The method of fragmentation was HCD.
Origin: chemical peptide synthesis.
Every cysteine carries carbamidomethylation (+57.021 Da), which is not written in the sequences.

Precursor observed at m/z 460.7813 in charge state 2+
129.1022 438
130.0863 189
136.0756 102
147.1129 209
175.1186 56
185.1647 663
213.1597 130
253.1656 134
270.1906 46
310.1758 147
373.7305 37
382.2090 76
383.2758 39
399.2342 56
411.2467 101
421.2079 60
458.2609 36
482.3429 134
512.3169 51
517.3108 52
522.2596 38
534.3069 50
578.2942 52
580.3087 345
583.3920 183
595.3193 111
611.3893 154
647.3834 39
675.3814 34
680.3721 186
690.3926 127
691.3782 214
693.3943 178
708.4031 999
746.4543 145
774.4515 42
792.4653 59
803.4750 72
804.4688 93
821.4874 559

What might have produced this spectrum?
VILREYK (99%)

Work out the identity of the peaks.
147.1129 -> y1, 310.1758 -> y2, 595.3193 -> y4, 708.4031 -> y5, 821.4874 -> y6, 411.2467 -> y6(2+), 213.1597 -> b2, 482.3429 -> b4, 611.3893 -> b5, 774.4515 -> b6, 129.1022 -> y1-H2O, 130.0863 -> y1-NH3, 421.2079 -> y3-H2O, 578.2942 -> y4-NH3, 690.3926 -> y5-H2O, 691.3782 -> y5-NH3, 803.4750 -> y6-H2O, 185.1647 -> a2, 583.3920 -> a5, 746.4543 -> a6, 270.1906 -> LR internal, 383.2758 -> ILR internal, 399.2342 -> LRE internal, 512.3169 -> ILRE internal, 136.0756 -> imm Y

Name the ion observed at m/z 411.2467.
Ion: y6(2+). m/z: 411.2467. Corresponds to the last 6 residues (ILREYK), charge 2+.

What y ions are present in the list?
y1, y2, y4, y5 and y6.

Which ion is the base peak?
The annotation at m/z 708.4031 is y5, which stands for the last 5 residues (LREYK), charge 1+.

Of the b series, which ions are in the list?
b2, b4, b5 and b6.